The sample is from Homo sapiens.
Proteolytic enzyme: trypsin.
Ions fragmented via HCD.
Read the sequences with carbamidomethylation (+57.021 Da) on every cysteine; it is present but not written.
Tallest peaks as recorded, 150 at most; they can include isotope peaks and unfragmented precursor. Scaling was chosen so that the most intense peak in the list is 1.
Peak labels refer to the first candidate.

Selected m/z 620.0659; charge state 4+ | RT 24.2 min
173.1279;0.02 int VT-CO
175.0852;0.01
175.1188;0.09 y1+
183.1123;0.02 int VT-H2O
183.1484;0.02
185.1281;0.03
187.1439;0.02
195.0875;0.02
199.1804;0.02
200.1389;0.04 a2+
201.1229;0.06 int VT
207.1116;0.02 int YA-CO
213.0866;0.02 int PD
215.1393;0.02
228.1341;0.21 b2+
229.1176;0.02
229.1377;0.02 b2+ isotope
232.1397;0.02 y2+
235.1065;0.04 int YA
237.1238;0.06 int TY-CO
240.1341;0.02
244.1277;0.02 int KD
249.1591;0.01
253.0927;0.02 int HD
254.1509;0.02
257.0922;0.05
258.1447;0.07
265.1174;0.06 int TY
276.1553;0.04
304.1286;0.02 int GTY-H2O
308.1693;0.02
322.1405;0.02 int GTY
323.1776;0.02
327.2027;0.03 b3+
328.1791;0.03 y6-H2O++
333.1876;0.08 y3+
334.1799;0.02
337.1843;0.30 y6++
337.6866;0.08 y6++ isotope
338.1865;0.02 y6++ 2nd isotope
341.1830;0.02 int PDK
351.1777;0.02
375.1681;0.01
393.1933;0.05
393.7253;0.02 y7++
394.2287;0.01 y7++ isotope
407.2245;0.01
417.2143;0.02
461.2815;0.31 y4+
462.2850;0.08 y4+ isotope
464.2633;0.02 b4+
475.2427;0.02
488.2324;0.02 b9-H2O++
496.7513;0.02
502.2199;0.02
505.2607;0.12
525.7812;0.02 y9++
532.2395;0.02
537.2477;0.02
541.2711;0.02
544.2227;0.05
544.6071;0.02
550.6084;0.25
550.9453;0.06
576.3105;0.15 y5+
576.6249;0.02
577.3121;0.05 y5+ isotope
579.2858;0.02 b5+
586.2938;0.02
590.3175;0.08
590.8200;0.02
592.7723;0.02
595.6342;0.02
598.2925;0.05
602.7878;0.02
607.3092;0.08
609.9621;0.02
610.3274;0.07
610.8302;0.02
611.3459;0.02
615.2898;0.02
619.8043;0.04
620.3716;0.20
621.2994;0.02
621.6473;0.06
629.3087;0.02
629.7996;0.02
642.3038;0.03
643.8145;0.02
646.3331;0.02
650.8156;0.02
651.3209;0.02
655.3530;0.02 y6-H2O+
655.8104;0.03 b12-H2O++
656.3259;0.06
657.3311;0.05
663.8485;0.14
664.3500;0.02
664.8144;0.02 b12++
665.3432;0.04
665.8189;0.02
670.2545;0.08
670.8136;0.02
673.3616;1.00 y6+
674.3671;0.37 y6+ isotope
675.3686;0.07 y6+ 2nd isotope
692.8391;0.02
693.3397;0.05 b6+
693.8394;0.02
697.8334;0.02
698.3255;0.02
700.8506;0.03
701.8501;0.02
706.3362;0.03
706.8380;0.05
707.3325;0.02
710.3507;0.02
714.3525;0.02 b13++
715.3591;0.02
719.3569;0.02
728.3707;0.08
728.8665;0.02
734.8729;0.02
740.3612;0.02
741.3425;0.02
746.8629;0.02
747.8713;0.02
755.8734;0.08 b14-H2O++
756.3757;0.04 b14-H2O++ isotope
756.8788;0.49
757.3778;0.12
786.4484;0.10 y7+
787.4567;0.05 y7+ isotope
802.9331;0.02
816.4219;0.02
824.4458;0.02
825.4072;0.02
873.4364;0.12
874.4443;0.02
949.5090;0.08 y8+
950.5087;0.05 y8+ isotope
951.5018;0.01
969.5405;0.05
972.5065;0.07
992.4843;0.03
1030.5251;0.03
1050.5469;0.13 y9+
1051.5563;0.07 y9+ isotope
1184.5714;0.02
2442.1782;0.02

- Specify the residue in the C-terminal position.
  Arginine (R)

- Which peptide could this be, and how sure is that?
  (carb)-AIVHDNKDGTYAVTYIPDKTGR
Confidence in the match: 0.99